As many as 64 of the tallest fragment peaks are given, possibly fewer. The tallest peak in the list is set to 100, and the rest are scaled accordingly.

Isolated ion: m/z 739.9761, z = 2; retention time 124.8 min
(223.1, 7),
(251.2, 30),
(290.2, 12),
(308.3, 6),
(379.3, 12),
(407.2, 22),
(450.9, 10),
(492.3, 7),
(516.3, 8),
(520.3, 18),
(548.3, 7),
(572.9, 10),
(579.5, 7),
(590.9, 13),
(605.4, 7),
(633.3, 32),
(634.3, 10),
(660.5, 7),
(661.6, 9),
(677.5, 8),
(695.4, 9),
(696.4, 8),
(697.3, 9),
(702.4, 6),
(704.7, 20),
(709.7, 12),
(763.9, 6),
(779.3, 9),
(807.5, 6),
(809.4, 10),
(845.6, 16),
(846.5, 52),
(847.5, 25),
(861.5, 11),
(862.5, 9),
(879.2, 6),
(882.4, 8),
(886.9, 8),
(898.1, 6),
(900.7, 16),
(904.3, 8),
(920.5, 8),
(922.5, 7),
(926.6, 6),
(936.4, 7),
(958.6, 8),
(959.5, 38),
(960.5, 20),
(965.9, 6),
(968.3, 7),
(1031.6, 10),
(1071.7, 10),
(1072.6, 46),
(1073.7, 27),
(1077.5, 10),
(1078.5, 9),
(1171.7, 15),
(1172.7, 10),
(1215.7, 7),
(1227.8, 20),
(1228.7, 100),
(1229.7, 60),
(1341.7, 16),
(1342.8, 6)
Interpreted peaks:
1228.7: y12
1229.7: y12 M+1
846.5: y8
1072.6: y10
959.5: y9
633.3: b6
251.2: b2
1073.7: y10 M+1
847.5: y8 M+1
407.2: b4
960.5: y9 M+1
520.3: b5
1341.7: y13
900.7: b9
1171.7: y11
290.2: b3-H2O
1172.7: y11 M+1
572.9: b11^2+
634.3: b6 M+1
450.9: b9^2+
1031.6: b10
882.4: b9-H2O
516.3: b10^2+
579.5: y5
492.3: a5
605.4: a6
1215.7: b12
660.5: y6-H2O
223.1: a2
308.3: b3
1342.8: y13 M+1
702.4: a7
Best candidate: HLGVILPAVMLALK[Label:2H(4)] [secure]
Mods: a SILAC label on K14; Molecular formula: C70H119[2H]4N17O15S; Explained intensity: 69%; Backbone bonds with an ion: 10 of 13; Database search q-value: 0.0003; Protein: Stalled ribosome sensor GCN1 (GCN1, Q92616); Taxon: Homo sapiens; Neutral mass: 1477.938 Da; Residues the ladder does not order: P7-V9, L13-K14

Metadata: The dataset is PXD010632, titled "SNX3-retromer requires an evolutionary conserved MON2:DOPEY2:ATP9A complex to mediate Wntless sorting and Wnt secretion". Derived from Homo sapiens. Experimental condition: strain: RPE-1; material: cell lysate; extract: GFP nanotrap immunoprecipitation; silac channels: GFP (light), GFP-SNX3 (medium), GFP-SNX12 (heavy). Proteins were cut into peptides with trypsin. Fragment spectra were generated by CID and measured on LTQ Orbitrap Velos. MS2 resolution: low (0.5 m/z tolerance).